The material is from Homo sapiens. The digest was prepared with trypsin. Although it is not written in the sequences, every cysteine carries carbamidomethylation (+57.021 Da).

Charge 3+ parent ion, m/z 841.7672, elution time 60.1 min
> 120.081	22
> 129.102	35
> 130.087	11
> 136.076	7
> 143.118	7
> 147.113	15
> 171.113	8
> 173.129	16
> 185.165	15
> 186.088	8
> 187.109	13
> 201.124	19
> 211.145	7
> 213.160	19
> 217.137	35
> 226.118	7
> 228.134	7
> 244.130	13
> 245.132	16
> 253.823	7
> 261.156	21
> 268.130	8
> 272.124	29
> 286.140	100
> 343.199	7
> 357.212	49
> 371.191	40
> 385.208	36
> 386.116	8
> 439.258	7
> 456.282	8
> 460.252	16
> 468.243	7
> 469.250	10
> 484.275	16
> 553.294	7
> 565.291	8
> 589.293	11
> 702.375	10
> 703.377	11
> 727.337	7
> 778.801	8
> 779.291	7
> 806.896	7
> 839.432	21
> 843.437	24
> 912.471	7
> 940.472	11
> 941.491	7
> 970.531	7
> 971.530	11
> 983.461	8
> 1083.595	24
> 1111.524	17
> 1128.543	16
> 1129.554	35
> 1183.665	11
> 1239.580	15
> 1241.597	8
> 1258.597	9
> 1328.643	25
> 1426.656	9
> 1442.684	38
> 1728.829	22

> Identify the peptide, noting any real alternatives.
IGDVVLSIDGINAQGMTHLEAQNK
Assignment confidence: very high, 99%

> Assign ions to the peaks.
y(1)-18	129.102
y(1)-17	130.087
a(2)	143.118
y(1)	147.113
b(2)	171.113
y(2)-17	244.130
y(2)	261.156
b(3)-18	268.130
internal-GDV	272.124
b(3)	286.140
a(4)	357.212
internal-GDVV	371.191
b(4)	385.208
a(5)	456.282
y(4)	460.252
b(5)	484.275
y(5)	589.293
y(6)	702.375
y(7)	839.432
y(10)-17	1111.524
y(10)	1128.543
y(11)-17	1239.580

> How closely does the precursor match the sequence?
m/z calculated: 841.7672. Resulting error: 0.0 ppm.

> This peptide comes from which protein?
PDZ and LIM domain protein 5 (PDLIM5, Q96HC4), residues 46 to 69.

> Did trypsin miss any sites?
None present.